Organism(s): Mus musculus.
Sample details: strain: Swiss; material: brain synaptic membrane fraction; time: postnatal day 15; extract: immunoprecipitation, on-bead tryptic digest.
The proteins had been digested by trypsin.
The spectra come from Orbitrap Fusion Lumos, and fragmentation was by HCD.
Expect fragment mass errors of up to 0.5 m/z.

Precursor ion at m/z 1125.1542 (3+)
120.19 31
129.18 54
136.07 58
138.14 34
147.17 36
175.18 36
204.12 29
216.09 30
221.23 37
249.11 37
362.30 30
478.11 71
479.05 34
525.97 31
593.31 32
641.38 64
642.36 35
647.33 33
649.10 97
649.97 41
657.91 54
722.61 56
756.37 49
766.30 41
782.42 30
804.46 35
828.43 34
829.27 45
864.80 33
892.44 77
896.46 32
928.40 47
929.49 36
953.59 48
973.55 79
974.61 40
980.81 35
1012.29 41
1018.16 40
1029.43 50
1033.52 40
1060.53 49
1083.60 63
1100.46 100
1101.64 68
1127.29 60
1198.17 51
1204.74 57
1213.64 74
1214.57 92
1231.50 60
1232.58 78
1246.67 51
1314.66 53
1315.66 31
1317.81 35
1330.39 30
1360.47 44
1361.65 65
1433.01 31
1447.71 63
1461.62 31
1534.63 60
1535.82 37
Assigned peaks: y1+ (147.17); y4+ (478.11); y5+ (641.38); y6+ (756.37); y8+ (928.40); y9+ (1029.43); y11+ (1231.50); y12+ (1360.47); y13+ (1447.71); y14+ (1534.63); y24++ (1361.65); b8+ (896.46); b9+ (953.59); b10+ (1100.46); b11+ (1213.64); b12+ (1314.66); b12++ (657.91); b13+ (1461.62); y1-H2O+ (129.18); Imm-F (120.19); Imm-Y (136.07); y5+ isotope (642.36); b10+ isotope (1101.64); b12+ isotope (1315.66); y14+ isotope (1535.82)
Match: IQGHSEEN[+0.9840]GFITFSQYSSESDTTADYTTEK [low] / IQ[+0.9840]GHSEENGFITFSQYSSESDTTADYTTEK [very low]